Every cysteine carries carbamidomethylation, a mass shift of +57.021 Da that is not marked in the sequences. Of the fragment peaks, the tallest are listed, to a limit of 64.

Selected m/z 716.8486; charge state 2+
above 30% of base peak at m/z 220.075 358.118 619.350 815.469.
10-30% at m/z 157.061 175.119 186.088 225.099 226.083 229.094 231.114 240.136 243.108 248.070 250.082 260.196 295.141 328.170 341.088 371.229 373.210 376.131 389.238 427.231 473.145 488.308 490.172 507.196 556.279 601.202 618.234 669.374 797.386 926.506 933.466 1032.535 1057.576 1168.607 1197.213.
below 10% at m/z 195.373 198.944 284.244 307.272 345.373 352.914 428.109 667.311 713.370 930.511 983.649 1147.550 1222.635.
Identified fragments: y2 = 260.196 | y3 = 389.238 | y4 = 488.308 | y5 = 619.350 | y7 = 815.469 | y9 = 1057.576 | b2 = 248.070 | b3 = 376.131 | b4 = 490.172 | b5 = 618.234 | y3-H2O = 371.229 | y8-NH3 = 926.506 | y10-NH3 = 1168.607 | b3-H2O = 358.118 | b4-NH3 = 473.145 | b5-NH3 = 601.202 | a2 = 220.075 | int(VM) = 231.114 | int(QN) = 243.108 | int(PVM) = 328.170 | int(PVMVE) = 556.279
Rank 1: CSQNQPVMVELK (confidence 0.99)
Mods: only the fixed ones
Error: -1.7 ppm
Matched intensity: 60%
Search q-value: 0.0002
Observed mass: 1431.683 Da
Stretches of unproven order: C1-S2, P6-V7, L11-K12

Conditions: The sample: organism: Plasmodium falciparum. Proteolytic enzyme: trypsin. The experiment used HCD for fragmentation.